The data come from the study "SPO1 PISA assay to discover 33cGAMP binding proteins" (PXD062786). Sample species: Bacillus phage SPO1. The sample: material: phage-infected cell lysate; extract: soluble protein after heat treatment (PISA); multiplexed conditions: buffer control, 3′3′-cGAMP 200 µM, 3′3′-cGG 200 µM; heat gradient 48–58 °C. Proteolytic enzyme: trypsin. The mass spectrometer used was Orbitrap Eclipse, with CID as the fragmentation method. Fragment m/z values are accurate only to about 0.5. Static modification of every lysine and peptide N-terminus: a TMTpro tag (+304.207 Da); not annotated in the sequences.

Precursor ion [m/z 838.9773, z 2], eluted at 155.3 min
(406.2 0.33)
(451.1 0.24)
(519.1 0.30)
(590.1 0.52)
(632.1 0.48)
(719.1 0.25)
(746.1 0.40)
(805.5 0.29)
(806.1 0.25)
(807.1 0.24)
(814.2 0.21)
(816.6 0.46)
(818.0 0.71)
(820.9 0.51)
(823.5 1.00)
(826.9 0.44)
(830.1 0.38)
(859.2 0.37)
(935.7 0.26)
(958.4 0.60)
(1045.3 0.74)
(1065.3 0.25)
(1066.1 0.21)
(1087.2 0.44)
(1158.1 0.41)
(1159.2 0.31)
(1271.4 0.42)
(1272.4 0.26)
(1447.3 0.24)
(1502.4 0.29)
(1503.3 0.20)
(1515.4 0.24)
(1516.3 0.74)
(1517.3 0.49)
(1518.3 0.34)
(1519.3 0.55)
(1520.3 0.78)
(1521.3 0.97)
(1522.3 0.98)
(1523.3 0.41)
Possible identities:
- TIINLVENTAER	0.99
PTMs: only the fixed ones | Calculated mass: 1675.9429 Da | Mass error: -1.7 ppm | Matched intensity: 42% | Cleavages seen: 8 of 11 | Order taken from the database: N8-E11
What each peak is:
(406.2 0.33) "b1"
(451.1 0.24) "none"
(519.1 0.30) "b2"
(590.1 0.52) "y5"
(632.1 0.48) "b3"
(719.1 0.25) "y6"
(746.1 0.40) "b4"
(805.5 0.29) "none"
(806.1 0.25) "none"
(807.1 0.24) "none"
(814.2 0.21) "none"
(816.6 0.46) "none"
(818.0 0.71) "y7"
(820.9 0.51) "none"
(823.5 1.00) "none"
(826.9 0.44) "none"
(830.1 0.38) "precursor-H2O^2+"
(859.2 0.37) "b5"
(935.7 0.26) "none"
(958.4 0.60) "b6"
(1045.3 0.74) "y9"
(1065.3 0.25) "none"
(1066.1 0.21) "none"
(1087.2 0.44) "b7"
(1158.1 0.41) "y10"
(1159.2 0.31) "y10 isotope"
(1271.4 0.42) "y11"
(1272.4 0.26) "y11 isotope"
(1447.3 0.24) "none"
(1502.4 0.29) "b11"
(1503.3 0.20) "b11 isotope"
(1515.4 0.24) "none"
(1516.3 0.74) "none"
(1517.3 0.49) "none"
(1518.3 0.34) "none"
(1519.3 0.55) "none"
(1520.3 0.78) "none"
(1521.3 0.97) "none"
(1522.3 0.98) "none"
(1523.3 0.41) "none"